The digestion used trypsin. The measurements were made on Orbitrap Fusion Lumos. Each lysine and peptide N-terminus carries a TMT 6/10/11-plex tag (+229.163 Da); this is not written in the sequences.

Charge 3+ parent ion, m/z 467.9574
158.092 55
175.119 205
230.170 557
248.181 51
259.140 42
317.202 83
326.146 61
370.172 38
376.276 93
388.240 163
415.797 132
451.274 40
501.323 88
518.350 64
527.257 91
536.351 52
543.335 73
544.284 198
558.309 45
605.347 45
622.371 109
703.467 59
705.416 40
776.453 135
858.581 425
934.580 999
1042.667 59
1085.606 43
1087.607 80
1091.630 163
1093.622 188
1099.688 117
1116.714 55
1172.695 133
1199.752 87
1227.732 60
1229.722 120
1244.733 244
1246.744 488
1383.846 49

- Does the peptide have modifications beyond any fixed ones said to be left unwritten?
  No, none.

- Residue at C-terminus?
  Arginine (R)

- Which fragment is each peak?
    175.119 y1 +R
  544.284 y5
  451.274 y6++ +K
  543.335 y8++ +AI
  317.202 b1 +S
  388.240 b2 +A
  501.323 b3 +I
  858.581 b4 +K
  1042.667 b6 +PS
  1099.688 b7 +G
  158.092 y1-NH3
  527.257 y5-NH3
  370.172 internal PSGQ
  230.170 intact tag

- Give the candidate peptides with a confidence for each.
  SAIKPSGQR
Match probability: 0.99

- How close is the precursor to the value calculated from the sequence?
  Against the calculated m/z of 467.9575, the error is -0.1 ppm.